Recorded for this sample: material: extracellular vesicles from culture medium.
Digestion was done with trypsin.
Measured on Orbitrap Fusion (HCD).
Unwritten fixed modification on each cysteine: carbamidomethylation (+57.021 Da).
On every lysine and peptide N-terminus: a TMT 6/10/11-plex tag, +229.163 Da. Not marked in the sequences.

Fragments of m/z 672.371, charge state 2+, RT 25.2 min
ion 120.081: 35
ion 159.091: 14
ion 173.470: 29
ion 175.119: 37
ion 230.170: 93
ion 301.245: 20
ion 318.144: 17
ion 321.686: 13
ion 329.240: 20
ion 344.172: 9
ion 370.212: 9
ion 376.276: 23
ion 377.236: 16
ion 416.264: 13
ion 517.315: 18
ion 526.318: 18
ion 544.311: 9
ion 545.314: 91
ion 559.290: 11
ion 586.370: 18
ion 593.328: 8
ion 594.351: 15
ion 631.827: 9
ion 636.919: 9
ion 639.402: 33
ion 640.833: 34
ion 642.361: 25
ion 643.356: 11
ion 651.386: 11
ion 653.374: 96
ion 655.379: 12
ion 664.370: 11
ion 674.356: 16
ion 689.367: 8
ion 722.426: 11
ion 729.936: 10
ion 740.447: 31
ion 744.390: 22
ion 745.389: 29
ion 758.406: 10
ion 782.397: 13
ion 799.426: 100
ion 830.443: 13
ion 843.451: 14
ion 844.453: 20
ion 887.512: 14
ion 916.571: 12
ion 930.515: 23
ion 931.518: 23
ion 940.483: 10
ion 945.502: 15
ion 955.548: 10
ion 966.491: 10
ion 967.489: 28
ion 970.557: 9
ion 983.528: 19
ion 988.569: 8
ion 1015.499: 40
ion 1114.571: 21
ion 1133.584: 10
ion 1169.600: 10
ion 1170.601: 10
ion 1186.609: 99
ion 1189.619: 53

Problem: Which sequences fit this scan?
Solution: VSEPPPFWR
Certainty: 0.99
Competing matches: none close

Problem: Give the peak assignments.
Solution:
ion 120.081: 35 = imm. F
ion 159.091: 14 = imm. W
ion 173.470: 29 = unknown
ion 175.119: 37 = y1
ion 230.170: 93 = tag ion
ion 301.245: 20 = a1
ion 318.144: 17 = unknown
ion 321.686: 13 = unknown
ion 329.240: 20 = b1
ion 344.172: 9 = y2-NH3
ion 370.212: 9 = unknown
ion 376.276: 23 = unknown
ion 377.236: 16 = unknown
ion 416.264: 13 = b2
ion 517.315: 18 = a3
ion 526.318: 18 = unknown
ion 544.311: 9 = unknown
ion 545.314: 91 = b3
ion 559.290: 11 = unknown
ion 586.370: 18 = unknown
ion 593.328: 8 = unknown
ion 594.351: 15 = unknown
ion 631.827: 9 = unknown
ion 636.919: 9 = unknown
ion 639.402: 33 = unknown
ion 640.833: 34 = unknown
ion 642.361: 25 = b4
ion 643.356: 11 = unknown
ion 651.386: 11 = unknown
ion 653.374: 96 = unknown
ion 655.379: 12 = unknown
ion 664.370: 11 = unknown
ion 674.356: 16 = unknown
ion 689.367: 8 = unknown
ion 722.426: 11 = unknown
ion 729.936: 10 = unknown
ion 740.447: 31 = unknown
ion 744.390: 22 = unknown
ion 745.389: 29 = unknown
ion 758.406: 10 = unknown
ion 782.397: 13 = y6-NH3
ion 799.426: 100 = y6
ion 830.443: 13 = unknown
ion 843.451: 14 = unknown
ion 844.453: 20 = unknown
ion 887.512: 14 = unknown
ion 916.571: 12 = unknown
ion 930.515: 23 = unknown
ion 931.518: 23 = unknown
ion 940.483: 10 = unknown
ion 945.502: 15 = unknown
ion 955.548: 10 = a7
ion 966.491: 10 = unknown
ion 967.489: 28 = unknown
ion 970.557: 9 = unknown
ion 983.528: 19 = b7
ion 988.569: 8 = unknown
ion 1015.499: 40 = y8
ion 1114.571: 21 = unknown
ion 1133.584: 10 = unknown
ion 1169.600: 10 = b8
ion 1170.601: 10 = b8 M+1
ion 1186.609: 99 = unknown
ion 1189.619: 53 = unknown